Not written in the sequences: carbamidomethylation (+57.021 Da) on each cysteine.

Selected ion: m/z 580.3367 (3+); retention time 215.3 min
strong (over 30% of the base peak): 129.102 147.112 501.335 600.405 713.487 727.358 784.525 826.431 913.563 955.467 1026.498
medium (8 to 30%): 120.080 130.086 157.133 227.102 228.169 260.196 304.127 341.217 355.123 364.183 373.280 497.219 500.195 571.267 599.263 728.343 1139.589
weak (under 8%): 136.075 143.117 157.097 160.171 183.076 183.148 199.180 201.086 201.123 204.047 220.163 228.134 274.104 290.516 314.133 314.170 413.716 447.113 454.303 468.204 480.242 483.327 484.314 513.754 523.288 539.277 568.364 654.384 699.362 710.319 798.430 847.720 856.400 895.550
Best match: KVPESEGVEALVQLIK
P(correct): 99%
Also possible: none close
PTMs: none
Monoisotopic mass: 1737.9877 Da
Explained intensity: 82%
Peak annotations: 129.102 is y1-H2O; 130.086 is y1-NH3; 147.112 is y1; 157.097 is int. GV; 183.076 is int. EA-H2O; 201.086 is int. EA; 227.102 is int. PE; 228.134 is int. VQ; 228.169 is b2; 260.196 is y2; 274.104 is int. SEG; 314.133 is int. PES; 314.170 is int. EAL; 341.217 is int. LVQ; 364.183 is b7++; 373.280 is y3; 413.716 is b8++; 454.303 is int. LVQL; 483.327 is y4-H2O; 484.314 is y4-NH3; 500.195 is int. PESEG; 501.335 is y4; 513.754 is b10++; 523.288 is b5-H2O; 599.263 is int. PESEGV; 600.405 is y5; 699.362 is a7; 713.487 is y6; 727.358 is b7; 784.525 is y7; 798.430 is a8; 826.431 is b8; 895.550 is y8-H2O; 913.563 is y8; 955.467 is b9; 1026.498 is b10; 1139.589 is b11

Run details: Sample conditions: organism: Synechococcus; treatment: cyanophage infection. Digestion: trypsin. Acquisition details: instrument Q Exactive, fragmentation HCD.